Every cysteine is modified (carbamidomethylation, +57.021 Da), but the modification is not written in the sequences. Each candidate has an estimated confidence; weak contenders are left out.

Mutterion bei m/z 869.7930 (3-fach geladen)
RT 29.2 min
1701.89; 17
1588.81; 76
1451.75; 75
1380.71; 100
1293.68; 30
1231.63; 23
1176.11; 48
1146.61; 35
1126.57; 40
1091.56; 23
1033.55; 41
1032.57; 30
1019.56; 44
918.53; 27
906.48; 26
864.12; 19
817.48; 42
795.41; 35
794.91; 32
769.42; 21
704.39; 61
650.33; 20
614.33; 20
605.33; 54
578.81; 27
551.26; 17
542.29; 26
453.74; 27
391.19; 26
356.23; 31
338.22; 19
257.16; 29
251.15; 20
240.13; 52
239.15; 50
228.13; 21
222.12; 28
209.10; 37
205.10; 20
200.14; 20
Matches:
- KQVADGVAHIHASFNNTIVTITDR (near certain)
Mods: none
Formula: C113H183N35O36
Backbone bonds with an ion: 16 of 23
Protein: Small ribosomal subunit protein uS11 (rpsK, B6EPU7)
Protein positions: 14-37
Taxon: Aliivibrio salmonicida
Neutral mass: 2606.357 Da
Order not fixed by the main ion series: K1-Q2, A4-D5, G6-A8, T20-I21, T22-R24
Fragment assignments:
- 391.19: y3
- 605.33: y5
- 704.39: y6
- 817.48: y7
- 918.53: y8
- 1032.57: y9
- 1146.61: y10
- 1293.68: y11
- 1380.71: y12
- 1451.75: y13
- 1588.81: y14
- 794.91: y14^2
- 1701.89: y15
- 1033.55: y19^2
- 1126.57: y21^2
- 1176.11: y22^2
- 257.16: b2
- 356.23: b3
- 542.29: b5
- 769.42: b8
- 906.48: b9
- 453.74: b9^2
- 1019.56: b10
- 578.81: b11^2
- 614.33: b12^2
- 1231.63: y23-NH3^2
- 239.15: b2-H2O
- 240.13: b2-NH3
- 338.22: b3-H2O
- 864.12: precursor-NH3^3
- 200.14: int QV-CO
- 209.10: int AH
- 228.13: int QV
- 251.15: int HI
- 795.41: y14^2 M+1

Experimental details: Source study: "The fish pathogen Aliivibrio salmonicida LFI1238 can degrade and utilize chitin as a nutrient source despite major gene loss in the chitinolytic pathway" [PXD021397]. The sample under study is from Aliivibrio salmonicida LFI1238. Sample details: strain: LFI1238; medium: minimal medium with 1% beta-chitin as sole carbon source; time: mid-exponential phase. Proteins were proteolysed with trypsin. The spectra come from Q Exactive, and fragmentation was by HCD.